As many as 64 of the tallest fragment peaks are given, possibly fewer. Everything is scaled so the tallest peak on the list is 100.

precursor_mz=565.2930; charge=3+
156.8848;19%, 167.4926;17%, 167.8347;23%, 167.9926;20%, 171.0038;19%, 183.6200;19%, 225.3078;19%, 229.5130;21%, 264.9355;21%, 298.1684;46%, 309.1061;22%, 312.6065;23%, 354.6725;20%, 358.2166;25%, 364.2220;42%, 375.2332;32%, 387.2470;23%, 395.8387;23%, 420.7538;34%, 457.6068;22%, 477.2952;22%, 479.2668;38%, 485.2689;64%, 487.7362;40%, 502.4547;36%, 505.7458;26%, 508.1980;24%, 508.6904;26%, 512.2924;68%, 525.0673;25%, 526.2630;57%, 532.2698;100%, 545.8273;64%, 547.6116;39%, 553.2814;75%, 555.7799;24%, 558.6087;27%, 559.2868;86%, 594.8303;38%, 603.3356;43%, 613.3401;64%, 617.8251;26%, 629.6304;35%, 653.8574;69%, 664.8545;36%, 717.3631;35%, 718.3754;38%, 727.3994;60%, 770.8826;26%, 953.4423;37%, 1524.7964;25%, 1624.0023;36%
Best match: [Gln->pyro-Glu]-QEFTDHLVKTHTRV
Reliability: high, 99%
Alternatives: none
Mods: cyclisation to pyroglutamate on the N-terminus | Formula: C75H116N22O23 | Calculated monoisotopic mass: 1692.8584 Da | Matched intensity: 44% | Cleavages seen: 10 of 13 | From protein: Small ribosomal subunit protein uS5 (RPS2, P15880) | Taxon: Homo sapiens | Observed mass: 1692.857 Da | Stretches of unproven order: Q1-E2, T12-V14
Fragment matches: y5-H2O^2 (298.1684); y3 (375.2332); y7^2 (420.7538); y8^2 (477.2952); y12^3 (485.2689); y4 (512.2924); b9-H2O^2 (532.2698); y9^2 (545.8273); p-H2O^3 (559.2868); y10-NH3^2 (594.8303); y10^2 (603.3356); y5 (613.3401); y11^2 (653.8574); y12^2 (727.3994); b8 (953.4423)

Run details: This one is from Homo sapiens. Experimental condition: material: peripheral blood mononuclear cells; clinical group: acute myeloid leukemia; extract: HLA-bound peptides (immunoprecipitation). The analysis was done without digesting the sample with a protease. The experiment used CID for fragmentation.